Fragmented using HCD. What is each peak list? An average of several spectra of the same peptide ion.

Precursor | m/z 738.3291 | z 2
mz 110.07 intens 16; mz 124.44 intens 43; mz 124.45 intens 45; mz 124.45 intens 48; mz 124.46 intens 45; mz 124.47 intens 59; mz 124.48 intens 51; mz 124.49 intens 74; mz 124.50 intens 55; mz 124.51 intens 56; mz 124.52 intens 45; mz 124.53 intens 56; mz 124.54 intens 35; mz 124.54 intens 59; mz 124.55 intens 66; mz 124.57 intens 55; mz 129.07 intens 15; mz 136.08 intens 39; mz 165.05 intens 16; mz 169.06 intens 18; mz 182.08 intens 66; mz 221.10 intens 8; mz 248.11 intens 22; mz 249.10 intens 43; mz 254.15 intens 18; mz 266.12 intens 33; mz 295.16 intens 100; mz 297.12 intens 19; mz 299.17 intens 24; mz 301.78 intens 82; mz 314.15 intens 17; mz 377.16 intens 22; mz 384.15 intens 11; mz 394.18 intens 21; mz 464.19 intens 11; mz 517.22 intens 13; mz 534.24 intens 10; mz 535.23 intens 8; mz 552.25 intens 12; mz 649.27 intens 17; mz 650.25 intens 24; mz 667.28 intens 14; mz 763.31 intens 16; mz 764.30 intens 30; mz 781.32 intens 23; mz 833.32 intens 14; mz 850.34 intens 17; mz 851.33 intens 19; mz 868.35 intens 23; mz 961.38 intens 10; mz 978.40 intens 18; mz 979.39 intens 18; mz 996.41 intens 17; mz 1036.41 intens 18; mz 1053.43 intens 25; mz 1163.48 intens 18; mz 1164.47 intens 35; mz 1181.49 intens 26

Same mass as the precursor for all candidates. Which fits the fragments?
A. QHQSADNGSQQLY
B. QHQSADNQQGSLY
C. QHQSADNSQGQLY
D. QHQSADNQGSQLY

Answer: C
Matched b and y ions: 9 for A, 8 for B, 11 for C and 9 for D.

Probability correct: 0.99
What each peak is:
- H immonium, 110.07
- Y immonium, 136.08
- y1, 182.08
- b2-H2O, 248.11
- b2-NH3, 249.10
- b2, 266.12
- y2, 295.16
- GQL internal, 299.17
- QGQ internal, 314.15
- b3-NH3, 377.16
- b3, 394.18
- b4-NH3, 464.19
- b5-H2O, 534.24
- b5-NH3, 535.23
- b5, 552.25
- b6-H2O, 649.27
- b6-NH3, 650.25
- b6, 667.28
- b7-H2O, 763.31
- b7-NH3, 764.30
- b7, 781.32
- b8-H2O, 850.34
- b8-NH3, 851.33
- b8, 868.35
- b9-H2O, 978.40
- b9-NH3, 979.39
- b9, 996.41
- b10-NH3, 1036.41
- b10, 1053.43
- b11-H2O, 1163.48
- b11-NH3, 1164.47
- b11, 1181.49